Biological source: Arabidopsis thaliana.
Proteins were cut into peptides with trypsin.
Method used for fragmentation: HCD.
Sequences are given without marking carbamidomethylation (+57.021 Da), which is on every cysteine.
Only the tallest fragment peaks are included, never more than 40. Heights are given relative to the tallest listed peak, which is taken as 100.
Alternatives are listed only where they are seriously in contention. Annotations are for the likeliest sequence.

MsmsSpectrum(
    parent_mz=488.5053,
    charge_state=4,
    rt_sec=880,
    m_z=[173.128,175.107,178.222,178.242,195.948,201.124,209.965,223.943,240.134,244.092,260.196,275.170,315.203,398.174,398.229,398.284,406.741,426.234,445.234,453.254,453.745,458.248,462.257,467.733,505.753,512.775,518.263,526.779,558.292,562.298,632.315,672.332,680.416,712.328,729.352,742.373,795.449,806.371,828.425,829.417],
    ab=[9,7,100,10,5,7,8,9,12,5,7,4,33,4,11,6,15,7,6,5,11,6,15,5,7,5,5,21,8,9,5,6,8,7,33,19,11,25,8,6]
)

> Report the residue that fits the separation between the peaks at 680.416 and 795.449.
The residue matching the gap of 115.033 is aspartate (D), residue mass 115.027.

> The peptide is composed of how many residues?
The peptide is 18 residues long.

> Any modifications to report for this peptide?
None.

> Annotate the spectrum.
  315.203 y(3)
  729.352 y(7)
  526.779 b(9)^2
  462.257 b(8)^2
  453.745 b(8)-NH3^2
  398.229 b(7)^2
  795.449 b(7)
  562.298 b(10)^2
  680.416 b(6)
  558.292 y(5)
  828.425 y(8)
  426.234 y(4)-H2O
  201.124 y(2)-NH3
  712.328 y(7)-NH3
  505.753 y(10)-H2O^2
  398.284 b(3)
  672.332 y(6)
  244.092 int. DQ
  453.254 b(8)-H2O^2
  518.263 b(9)-NH3^2

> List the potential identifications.
RKLPANDQEAVGNNEPAK
ID confidence: 0.99

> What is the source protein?
SAP domain-containing protein (C24_LOCUS20727, A0A5S9Y107), residues 379 to 396; it is shared, with other genes numbering 3.

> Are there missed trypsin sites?
Number missed: 2, directly after R1 and K2.

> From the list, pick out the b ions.
b3, b6, b7, b8, b9 and b10.